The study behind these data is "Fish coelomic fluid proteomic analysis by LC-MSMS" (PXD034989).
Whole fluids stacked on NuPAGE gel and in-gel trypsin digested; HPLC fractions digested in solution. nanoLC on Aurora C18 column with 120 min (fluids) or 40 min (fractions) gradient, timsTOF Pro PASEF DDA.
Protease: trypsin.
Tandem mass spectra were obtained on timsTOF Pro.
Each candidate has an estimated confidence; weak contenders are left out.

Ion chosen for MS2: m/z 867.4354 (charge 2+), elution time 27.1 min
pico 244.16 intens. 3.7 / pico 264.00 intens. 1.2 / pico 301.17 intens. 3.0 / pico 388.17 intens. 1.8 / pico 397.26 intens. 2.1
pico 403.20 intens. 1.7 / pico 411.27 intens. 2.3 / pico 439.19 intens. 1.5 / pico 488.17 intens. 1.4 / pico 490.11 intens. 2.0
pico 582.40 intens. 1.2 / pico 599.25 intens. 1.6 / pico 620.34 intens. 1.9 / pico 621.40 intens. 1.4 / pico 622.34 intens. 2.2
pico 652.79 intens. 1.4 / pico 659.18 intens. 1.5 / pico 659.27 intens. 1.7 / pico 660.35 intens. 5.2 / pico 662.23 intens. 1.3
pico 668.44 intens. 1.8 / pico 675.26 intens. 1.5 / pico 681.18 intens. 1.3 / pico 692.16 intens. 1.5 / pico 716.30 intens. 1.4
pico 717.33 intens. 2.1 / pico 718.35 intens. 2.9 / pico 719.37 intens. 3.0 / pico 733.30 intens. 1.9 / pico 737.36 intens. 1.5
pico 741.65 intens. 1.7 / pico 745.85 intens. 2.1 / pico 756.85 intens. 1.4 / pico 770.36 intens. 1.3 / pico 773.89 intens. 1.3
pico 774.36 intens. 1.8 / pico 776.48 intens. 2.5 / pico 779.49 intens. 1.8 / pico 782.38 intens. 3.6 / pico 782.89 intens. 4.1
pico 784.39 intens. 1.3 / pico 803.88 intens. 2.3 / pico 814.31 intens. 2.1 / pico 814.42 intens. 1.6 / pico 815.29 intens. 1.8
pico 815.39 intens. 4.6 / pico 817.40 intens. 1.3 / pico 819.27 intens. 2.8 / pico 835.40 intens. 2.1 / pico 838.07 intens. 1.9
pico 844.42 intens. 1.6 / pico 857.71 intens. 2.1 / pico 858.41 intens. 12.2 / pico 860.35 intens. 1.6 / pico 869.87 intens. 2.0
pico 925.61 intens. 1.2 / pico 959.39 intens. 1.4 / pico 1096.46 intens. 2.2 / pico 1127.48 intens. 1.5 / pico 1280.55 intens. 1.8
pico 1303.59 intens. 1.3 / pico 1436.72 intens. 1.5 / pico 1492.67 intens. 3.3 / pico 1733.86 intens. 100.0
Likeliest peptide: GIEDQDNWHGKPIPK, probability 0.90
Modifications: none
Error: +1.7 ppm
Intensity explained: 58%
Bonds covered: 6 of 14
Observed mass: 1732.856 Da
Residues the ladder does not order: G1-I2, E3-D4, Q5-W8, H9-G10, P12-I13, P14-K15
Fragment assignments: 244.16 (y2); 582.40 (y5); 660.35 (y11^2+); 745.85 (b13^2+); 776.48 (y7); 782.38 (y13^2+); 782.89 (y13^2+ M+1); 858.41 (precursor-H2O^2+); 1280.55 (b11); 1733.86 (precursor)